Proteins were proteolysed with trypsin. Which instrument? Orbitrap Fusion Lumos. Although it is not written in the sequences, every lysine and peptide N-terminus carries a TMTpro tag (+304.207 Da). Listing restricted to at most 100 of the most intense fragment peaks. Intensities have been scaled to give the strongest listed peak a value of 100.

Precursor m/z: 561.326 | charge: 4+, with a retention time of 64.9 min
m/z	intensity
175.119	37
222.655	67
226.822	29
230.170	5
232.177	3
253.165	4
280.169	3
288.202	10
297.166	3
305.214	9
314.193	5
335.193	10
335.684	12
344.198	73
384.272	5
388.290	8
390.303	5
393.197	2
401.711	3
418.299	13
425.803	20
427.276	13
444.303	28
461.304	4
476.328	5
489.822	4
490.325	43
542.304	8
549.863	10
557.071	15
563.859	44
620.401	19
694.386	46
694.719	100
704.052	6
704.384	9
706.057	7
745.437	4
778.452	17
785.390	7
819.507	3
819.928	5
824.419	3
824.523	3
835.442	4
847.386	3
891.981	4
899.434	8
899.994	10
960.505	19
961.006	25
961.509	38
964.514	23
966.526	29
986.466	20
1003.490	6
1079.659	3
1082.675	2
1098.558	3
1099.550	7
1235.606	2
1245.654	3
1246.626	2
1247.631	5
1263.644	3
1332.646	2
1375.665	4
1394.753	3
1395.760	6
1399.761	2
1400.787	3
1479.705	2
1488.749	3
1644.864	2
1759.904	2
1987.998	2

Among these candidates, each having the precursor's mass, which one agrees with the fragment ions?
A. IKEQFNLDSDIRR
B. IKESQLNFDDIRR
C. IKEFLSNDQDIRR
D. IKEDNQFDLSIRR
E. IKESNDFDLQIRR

Which one? C, IKEFLSNDQDIRR. Counting the matched b and y ions gives 9 for A, 9 for B, 15 for C, 8 for D and 8 for E.

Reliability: very high, 99%
What each peak is: 175.119 = y1; 444.303 = y3; 222.655 = y3²⁺; 280.169 = y4²⁺; 344.198 = y5²⁺; 401.711 = y6²⁺; 1003.490 = y8; 1263.644 = y10; 418.299 = b1; 425.803 = b2²⁺; 490.325 = b3²⁺; 563.859 = b4²⁺; 620.401 = b5²⁺; 778.452 = b8²⁺; 899.994 = b10²⁺; 314.193 = y2-NH3; 427.276 = y3-NH3; 542.304 = y4-NH3; 335.193 = y5-H2O²⁺; 335.684 = y5-NH3²⁺; 785.390 = y6-NH3; 393.197 = y6-NH3²⁺; 899.434 = y7-NH3; 986.466 = y8-NH3; 1098.558 = y9-H2O; 1099.550 = y9-NH3; 1246.626 = y10-NH3; 1375.665 = y11-NH3; 390.303 = a1; 557.071 = precursor-NH3⁴⁺; 305.214 = whole tag